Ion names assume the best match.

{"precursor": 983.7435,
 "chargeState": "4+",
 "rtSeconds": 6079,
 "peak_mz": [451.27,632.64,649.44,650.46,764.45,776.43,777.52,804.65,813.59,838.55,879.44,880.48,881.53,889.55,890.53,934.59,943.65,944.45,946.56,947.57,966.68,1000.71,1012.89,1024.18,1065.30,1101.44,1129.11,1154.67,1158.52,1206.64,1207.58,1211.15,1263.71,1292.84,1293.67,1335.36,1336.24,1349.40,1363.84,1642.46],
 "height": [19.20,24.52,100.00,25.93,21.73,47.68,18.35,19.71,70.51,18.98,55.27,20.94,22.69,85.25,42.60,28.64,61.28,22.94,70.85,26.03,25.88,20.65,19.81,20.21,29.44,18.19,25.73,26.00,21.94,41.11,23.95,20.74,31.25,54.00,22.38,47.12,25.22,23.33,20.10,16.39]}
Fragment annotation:
mz,ion
451.27,y1
649.44,y3
764.45,y4
879.44,y5
813.59,y11^2+
943.65,y13^2+
1000.71,y14^2+
1065.30,y15^2+
1129.11,y16^2+
1335.36,y19^2+
1363.84,y20^2+
776.43,b4
889.55,b5
946.56,b6
1206.64,b8
1263.71,b9
838.55,b12^2+
1024.18,b15^2+
1642.46,b25^2+
650.46,y3 isotope
777.52,b4 isotope
880.48,y5 isotope
890.53,b5 isotope
947.57,b6 isotope
1207.58,b8 isotope
Possible peptides:
1) [+304.2071]-LC[+57.0215]VVLGPYGPEWQENPYPFQC[+57.0215]TIDDPTK[+304.2071] - 99%
Formula: C167[13C]14H269N37[15N]4O52S2
Calculated monoisotopic mass: 3930.9458 Da
Error: -0.2 ppm
Cleavages seen: 14 of 27
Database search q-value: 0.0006
Protein match: Sorting nexin-18 (SNX18, Q96RF0)
Location: 258-285
Order not shown by the fragments: L1-V4, P7-Y8, P10-W12, P16-Y17, P18-I23, P26-T27

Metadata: Sample from Homo sapiens. The proteins had been digested by trypsin. Setup: Orbitrap Eclipse, CID. Fragment masses are of low resolution, good to about 0.5 m/z.